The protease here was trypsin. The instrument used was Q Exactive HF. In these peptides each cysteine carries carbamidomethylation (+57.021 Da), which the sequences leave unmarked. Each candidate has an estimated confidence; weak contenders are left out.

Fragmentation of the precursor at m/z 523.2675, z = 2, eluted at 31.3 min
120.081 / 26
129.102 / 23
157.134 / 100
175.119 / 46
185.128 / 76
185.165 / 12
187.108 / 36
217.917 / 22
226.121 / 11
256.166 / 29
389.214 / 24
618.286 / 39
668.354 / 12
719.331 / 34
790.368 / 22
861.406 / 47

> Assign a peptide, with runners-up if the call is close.
1) ALAATGGDVDR (prob. 0.99)

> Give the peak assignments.
175.119 (y1), 389.214 (y3), 618.286 (y6), 719.331 (y7), 790.368 (y8), 861.406 (y9), 185.128 (b2), 256.166 (b3), 157.134 (a2)

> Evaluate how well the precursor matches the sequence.
Taking 523.2673 as the calculated m/z, the error equals +0.4 ppm.

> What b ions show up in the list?
b2 and b3.

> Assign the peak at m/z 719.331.
m/z: 719.331 | Ion: y7 | Description: the last 7 residues (TGGDVDR), charge 1+

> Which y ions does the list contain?
y1, y3, y6, y7, y8 and y9.